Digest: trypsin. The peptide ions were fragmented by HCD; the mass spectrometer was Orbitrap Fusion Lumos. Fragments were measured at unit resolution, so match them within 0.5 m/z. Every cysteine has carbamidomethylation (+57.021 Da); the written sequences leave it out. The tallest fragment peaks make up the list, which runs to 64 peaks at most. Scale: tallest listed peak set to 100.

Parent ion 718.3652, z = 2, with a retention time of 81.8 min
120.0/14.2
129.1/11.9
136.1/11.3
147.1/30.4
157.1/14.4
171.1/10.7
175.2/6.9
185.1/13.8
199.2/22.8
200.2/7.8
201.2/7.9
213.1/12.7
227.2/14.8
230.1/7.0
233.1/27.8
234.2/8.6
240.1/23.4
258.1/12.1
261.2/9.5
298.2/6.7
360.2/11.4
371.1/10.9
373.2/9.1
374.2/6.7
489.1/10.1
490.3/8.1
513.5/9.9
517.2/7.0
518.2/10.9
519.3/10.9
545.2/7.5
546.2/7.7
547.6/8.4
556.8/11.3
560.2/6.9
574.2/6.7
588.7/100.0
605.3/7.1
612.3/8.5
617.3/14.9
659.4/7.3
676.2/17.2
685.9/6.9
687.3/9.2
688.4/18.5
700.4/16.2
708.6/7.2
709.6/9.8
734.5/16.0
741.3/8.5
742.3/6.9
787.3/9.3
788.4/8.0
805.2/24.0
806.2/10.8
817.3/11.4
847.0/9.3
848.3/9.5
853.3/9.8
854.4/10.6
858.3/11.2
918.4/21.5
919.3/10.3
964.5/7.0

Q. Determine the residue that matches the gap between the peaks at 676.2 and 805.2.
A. Observed 129.0, residue mass 129.0, matched to glutamate (E).

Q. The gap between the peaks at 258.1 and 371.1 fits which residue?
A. The separation is 113.0, consistent with leucine or isoleucine (L/I) at residue mass 113.1.

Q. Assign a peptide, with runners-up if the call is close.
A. ASVLFIEGNM[+15.9949]NPK (99%)

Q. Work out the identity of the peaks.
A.
  120.0 immonium F
  129.1 y1-H2O
  147.1 y1
  230.1 a3
  240.1 b3-H2O
  258.1 b3
  371.1 b4
  518.2 b5
  676.2 y6
  805.2 y7
  806.2 y7 13C
  817.3 b8
  918.4 y8
  919.3 y8 13C

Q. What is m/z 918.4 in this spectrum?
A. m/z 918.4 is due to y8, that is, the last 8 residues (IEGNMNPK), charge 1+.

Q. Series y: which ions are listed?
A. y1, y6, y7 and y8.

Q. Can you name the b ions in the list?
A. b3, b4, b5 and b8.

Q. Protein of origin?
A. PWWP domain-containing DNA repair factor 3A (Pwwp3a, Q6DID5), residues 411 to 423.